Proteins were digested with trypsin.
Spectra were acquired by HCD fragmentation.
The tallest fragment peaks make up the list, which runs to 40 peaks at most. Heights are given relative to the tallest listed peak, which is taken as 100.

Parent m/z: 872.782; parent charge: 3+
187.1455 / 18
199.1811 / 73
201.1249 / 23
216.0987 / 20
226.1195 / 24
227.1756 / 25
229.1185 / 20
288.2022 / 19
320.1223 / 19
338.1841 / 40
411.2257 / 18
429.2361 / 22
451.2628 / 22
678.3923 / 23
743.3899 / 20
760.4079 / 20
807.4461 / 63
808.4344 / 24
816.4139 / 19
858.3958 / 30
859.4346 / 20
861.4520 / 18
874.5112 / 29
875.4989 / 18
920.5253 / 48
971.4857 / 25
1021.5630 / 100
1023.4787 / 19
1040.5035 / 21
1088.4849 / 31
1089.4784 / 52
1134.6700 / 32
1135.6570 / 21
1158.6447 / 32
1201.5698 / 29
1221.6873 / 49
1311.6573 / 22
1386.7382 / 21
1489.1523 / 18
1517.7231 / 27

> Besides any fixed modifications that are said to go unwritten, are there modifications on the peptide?
No, there is none to report.

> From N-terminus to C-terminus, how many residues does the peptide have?
Length: 22 residues.

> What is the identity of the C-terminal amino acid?
R = arginine.

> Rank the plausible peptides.
SHIIYEDLSSSYSITIENYLLR [99%]

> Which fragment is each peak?
y_2 = 288.2022, y_5 = 678.3923, y_6 = 807.4461, y_7 = 920.5253, y_8 = 1021.5630, y_9 = 1134.6700, y_10 = 1221.6873, b_3 = 338.1841, b_4 = 451.2628, b_7 = 858.3958, b_8 = 971.4857, b_9-H2O = 1040.5035, int(II-CO) = 199.1811, int(LS) = 201.1249, int(II) = 227.1756, int(DL) = 229.1185

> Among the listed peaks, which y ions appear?
y2, y5, y6, y7, y8, y9 and y10.

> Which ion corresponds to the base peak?
m/z 1021.5630 is assigned as y_8, that is, the last 8 residues (TIENYLLR), charge 1+.

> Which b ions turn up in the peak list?
b3, b4, b7 and b8.

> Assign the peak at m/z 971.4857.
The ion b_8 accounts for m/z 971.4857: the first 8 residues (SHIIYEDL), charge 1+.